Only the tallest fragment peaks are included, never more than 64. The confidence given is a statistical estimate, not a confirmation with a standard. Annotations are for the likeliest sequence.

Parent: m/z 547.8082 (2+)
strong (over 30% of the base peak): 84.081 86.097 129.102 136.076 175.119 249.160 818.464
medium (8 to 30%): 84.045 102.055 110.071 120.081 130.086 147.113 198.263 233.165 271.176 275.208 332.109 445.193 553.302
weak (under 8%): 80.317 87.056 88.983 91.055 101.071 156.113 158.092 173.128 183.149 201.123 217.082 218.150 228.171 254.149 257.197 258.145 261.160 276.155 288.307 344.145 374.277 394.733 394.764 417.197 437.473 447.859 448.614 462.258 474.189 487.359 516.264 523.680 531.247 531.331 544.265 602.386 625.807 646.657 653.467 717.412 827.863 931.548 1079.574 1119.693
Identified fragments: 84.081 is imm. K-NH3, 86.097 is imm. L/I, 129.102 is y(1)-H2O, 130.086 is y(1)-NH3, 136.076 is imm. Y, 147.113 is y(1), 217.082 is int TD, 228.171 is int VK, 249.160 is a(2), 257.197 is y(2)-H2O, 275.208 is y(2), 332.109 is int TDD, 344.145 is int DDI, 374.277 is y(3), 445.193 is int LTDD, 487.359 is y(4), 602.386 is y(5), 717.412 is y(6), 818.464 is y(7), 931.548 is y(8)
Putative IDs:
1. YLTDDIVKK - 0.99
Modifications: none; Formula: C50H83N11O16; Calculated monoisotopic mass: 1093.6019 Da; Error: -0.1 ppm; Neutral mass: 1093.602 Da

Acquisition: The analysed material came from Schistosoma mansoni. The sample: material: esophageal fragment; time: adult, 45 days after mouse infection. Proteins were subjected to digestion with trypsin.